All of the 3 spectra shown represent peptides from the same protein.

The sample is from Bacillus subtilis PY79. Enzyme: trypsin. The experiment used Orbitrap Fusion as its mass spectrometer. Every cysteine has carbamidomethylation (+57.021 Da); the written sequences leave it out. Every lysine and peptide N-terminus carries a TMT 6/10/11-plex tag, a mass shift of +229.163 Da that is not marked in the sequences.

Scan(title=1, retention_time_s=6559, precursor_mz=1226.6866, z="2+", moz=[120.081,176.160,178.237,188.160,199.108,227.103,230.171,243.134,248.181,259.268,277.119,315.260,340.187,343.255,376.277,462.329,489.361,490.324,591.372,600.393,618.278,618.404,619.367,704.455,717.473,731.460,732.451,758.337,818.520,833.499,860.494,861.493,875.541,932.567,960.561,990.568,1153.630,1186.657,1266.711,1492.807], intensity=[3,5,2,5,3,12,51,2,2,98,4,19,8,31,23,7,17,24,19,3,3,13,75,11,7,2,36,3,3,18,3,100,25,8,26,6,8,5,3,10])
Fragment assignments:
376.277	y1 +K
489.361	y2 +L
618.404	y3 +E
717.473	y4 +V
818.520	y5 +T
875.541	y6 +G
990.568	y7 +D
1153.630	y8 +Y
1266.711	y9 +I
1492.807	y11 +PE
343.255	b1 +L
490.324	b2 +F
619.367	b3 +E
732.451	b4 +I
861.493	b5 +E
960.561	b6 +V
1186.657	b8 +PE
600.393	y3-H2O
315.260	a1
462.329	a2
591.372	a3
704.455	a4
833.499	a5
932.567	a6
199.108	int PE-CO
227.103	int PE
243.134	int EI
277.119	int FE
340.187	int PEI
618.278	int PEIYD
120.081	Imm-F
230.171	whole tag
Leading candidate: LFEIEVPEIYDGTVELK (high)

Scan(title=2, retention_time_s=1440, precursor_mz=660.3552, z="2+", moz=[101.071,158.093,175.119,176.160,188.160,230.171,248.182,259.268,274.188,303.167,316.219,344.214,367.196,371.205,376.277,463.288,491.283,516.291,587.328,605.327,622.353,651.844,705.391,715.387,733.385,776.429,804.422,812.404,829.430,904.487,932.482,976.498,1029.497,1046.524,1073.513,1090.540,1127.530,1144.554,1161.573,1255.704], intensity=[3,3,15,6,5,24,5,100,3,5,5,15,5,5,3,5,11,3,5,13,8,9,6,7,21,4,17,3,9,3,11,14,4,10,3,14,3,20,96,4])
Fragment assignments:
175.119	y1 +R
274.188	y2 +V
516.291	y4 +QN
587.328	y5 +A
715.387	y6 +Q
829.430	y7 +N
976.498	y8 +F
344.214	b1 +N
491.283	b2 +F
605.327	b3 +N
733.385	b4 +Q
804.422	b5 +A
932.482	b6 +Q
1046.524	b7 +N
158.093	y1-NH3
371.205	y3-NH3
812.404	y7-NH3
1029.497	b7-NH3
316.219	a1
463.288	a2
705.391	a4
776.429	a5
904.487	a6
651.844	prec-NH3++
101.071	Imm-Q
230.171	whole tag
Leading candidate: NFNQAQNVR (high)

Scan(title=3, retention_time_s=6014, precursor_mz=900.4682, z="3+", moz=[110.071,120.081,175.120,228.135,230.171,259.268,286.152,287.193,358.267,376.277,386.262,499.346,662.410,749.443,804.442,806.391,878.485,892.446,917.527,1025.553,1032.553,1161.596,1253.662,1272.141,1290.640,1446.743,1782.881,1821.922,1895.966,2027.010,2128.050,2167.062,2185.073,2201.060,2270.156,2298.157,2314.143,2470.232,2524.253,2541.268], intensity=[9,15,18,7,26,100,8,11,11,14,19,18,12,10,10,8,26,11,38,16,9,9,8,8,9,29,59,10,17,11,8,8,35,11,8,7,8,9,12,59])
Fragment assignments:
175.120	y1 +R
804.442	y7
917.527	y8 +I
1032.553	y9 +D
1161.596	y10 +E
1290.640	y11 +E
1446.743	y12 +R
1821.922	y15 +FID
2201.060	y18 +YSE
2314.143	y19 +I
287.193	b1 +G
386.262	b2 +V
499.346	b3 +I
662.410	b4 +Y
749.443	b5 +S
878.485	b6 +E
1025.553	b7 +F
1253.662	b9 +ID
1782.881	b13
1895.966	b14 +I
2027.010	b15 +M
2128.050	b16 +T
2185.073	b17 +G
2298.157	b18 +I
286.152	y2-NH3
2167.062	b17-H2O
358.267	a2
2270.156	a18
228.135	int VQ
120.081	Imm-F
230.171	whole tag
Leading candidate: GVIYSEFIDREEDIMTGIVQR (high)

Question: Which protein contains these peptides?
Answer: Transcription termination/antitermination protein NusA (nusA, P32727).

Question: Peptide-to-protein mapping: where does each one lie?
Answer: NFNQAQNVR (38-46), GVIYSEFIDREEDIMTGIVQR (124-144), LFEIEVPEIYDGTVELK (207-223).

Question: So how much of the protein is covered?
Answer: The peptides include 47 of the 371 residues of the protein (13%).